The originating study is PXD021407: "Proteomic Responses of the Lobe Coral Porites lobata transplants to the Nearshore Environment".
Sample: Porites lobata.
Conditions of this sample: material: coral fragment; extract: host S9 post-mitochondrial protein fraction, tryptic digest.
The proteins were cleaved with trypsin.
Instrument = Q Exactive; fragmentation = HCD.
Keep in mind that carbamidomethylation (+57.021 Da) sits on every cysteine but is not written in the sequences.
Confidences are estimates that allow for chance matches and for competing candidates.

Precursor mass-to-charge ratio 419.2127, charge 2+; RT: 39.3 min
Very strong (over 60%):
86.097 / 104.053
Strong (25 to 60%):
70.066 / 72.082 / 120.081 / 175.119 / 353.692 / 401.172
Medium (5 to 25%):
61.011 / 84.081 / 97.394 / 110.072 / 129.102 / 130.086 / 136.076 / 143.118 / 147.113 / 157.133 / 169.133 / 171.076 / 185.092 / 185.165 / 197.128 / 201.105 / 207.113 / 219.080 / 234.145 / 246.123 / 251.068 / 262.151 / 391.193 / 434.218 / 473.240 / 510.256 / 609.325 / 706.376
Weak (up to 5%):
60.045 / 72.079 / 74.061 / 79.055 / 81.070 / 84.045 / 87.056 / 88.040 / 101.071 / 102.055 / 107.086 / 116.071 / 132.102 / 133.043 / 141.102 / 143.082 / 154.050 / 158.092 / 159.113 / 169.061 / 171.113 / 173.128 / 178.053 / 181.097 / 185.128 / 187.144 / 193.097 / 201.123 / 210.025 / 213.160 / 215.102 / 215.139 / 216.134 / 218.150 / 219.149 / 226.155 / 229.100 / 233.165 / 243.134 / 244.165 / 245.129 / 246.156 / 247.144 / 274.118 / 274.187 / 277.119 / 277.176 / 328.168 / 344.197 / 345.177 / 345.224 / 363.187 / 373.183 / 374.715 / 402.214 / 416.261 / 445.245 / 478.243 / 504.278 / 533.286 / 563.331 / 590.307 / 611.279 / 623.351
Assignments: y1 +K at 147.113, y2 +S at 234.145, y3 +E at 363.187, y4 +F at 510.256, y5 +V at 609.325, y6 +P at 706.376, y6 2+ at 353.692, b2 +MP at 229.100, b3 +V at 328.168, y1-H2O at 129.102, y1-NH3 at 130.086, y2-H2O at 216.134, y3-H2O at 345.177, a2 at 201.105, internal PV-CO at 169.133, internal PV at 197.128, internal VF-CO at 219.149, internal VF at 247.144, internal FE at 277.119, internal PVF at 344.197, internal PVFE at 473.240, S immonium at 60.045, P immonium at 70.066, V immonium at 72.082, E-H2O immonium at 84.045, K-NH3 immonium at 84.081, E immonium at 102.055, M immonium at 104.053, F immonium at 120.081
Top candidate: MPVFESK (confidence 99%)
Share of listed intensity explained: 54% | Backbone bonds with an ion: 6 of 6 | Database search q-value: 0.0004 | Source protein: AP-1 complex subunit gamma (PLOB_00008449, A0ABN8NBZ3) | Protein positions: 678-684 | Organism: Porites lobata | Neutral mass: 836.411 Da | Order taken from the database: none